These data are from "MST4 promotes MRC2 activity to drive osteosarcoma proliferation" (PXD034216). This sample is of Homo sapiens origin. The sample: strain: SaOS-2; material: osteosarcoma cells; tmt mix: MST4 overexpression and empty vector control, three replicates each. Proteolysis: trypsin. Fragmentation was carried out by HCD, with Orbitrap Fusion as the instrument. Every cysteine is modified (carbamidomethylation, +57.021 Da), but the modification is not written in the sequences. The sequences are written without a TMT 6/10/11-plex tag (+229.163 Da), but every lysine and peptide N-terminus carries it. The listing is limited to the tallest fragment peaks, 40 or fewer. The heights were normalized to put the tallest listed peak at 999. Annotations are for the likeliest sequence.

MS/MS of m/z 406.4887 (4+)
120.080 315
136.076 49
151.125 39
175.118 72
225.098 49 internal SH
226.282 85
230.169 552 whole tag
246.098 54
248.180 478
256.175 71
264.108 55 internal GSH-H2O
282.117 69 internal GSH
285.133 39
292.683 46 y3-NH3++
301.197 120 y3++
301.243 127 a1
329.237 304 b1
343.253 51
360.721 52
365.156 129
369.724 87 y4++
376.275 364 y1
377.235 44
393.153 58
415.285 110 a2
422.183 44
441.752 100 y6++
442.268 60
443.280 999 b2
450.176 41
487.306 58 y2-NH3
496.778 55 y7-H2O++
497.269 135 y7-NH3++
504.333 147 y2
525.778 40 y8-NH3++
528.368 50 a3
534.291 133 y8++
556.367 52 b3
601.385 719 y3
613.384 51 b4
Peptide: VNIGQGSHPQK
Certainty: secure
Alternative assignments: -
Molecular formula: C65[13C]8H121N19[15N]2O20
Monoisotopic mass: 1621.9306 Da
Precursor error: -3.0 ppm
Bonds covered: 9 of 10
Protein match: Filamin-B (FLNB, O75369)
Taxon: Homo sapiens
Neutral mass: 1621.926 Da